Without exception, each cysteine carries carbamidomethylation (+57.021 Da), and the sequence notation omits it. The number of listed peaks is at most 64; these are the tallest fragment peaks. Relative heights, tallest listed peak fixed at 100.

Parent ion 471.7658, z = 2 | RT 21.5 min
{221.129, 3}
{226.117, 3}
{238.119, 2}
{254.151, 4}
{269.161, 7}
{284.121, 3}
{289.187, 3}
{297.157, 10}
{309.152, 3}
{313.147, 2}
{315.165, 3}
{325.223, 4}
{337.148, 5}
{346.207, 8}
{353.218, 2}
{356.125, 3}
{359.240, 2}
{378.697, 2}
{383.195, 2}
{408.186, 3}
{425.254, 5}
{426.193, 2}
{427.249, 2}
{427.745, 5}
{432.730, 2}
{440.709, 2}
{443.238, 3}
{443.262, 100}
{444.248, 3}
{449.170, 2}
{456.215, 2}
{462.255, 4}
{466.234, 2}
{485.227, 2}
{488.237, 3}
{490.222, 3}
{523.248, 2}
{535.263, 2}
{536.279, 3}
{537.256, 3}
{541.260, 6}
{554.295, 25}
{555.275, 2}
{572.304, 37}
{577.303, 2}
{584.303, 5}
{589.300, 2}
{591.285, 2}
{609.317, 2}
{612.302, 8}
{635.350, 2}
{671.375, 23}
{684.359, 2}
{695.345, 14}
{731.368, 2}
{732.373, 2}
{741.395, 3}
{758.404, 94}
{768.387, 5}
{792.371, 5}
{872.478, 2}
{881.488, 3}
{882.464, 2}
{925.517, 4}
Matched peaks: 289.187 -> y3, 346.207 -> y4, 443.262 -> y5, 572.304 -> y6, 671.375 -> y7, 758.404 -> y8, 554.295 -> y6-H2O, 555.275 -> y6-NH3, 254.151 -> b3-H2O, 353.218 -> b4-H2O, 226.117 -> PGA internal, 284.121 -> EPG internal, 297.157 -> PGAA internal, 383.195 -> VEPG internal
Candidates:
#1 ALSVEPGAAK 0.99
Chemical formula: C41H71N11O14; Calculated monoisotopic mass: 941.5182 Da; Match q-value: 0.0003; From protein: 2-polyprenyl-6-methoxyphenol hydroxylase (CCNA_00106, A0A0H3C4H9); Organism: Caulobacter vibrioides; Order taken from the database: A1-L2, A8-K10

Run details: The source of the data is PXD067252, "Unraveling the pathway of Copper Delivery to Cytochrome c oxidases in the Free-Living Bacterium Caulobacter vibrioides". Biological source: Caulobacter vibrioides NA1000. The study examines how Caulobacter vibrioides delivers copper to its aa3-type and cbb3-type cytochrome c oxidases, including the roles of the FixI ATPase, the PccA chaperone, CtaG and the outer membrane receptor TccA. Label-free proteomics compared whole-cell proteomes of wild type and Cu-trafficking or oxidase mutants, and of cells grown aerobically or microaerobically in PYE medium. Recorded for this sample: strain: NA1000; material: whole cells. Proteins were subjected to digestion with trypsin. MS/MS acquired on timsTOF Pro.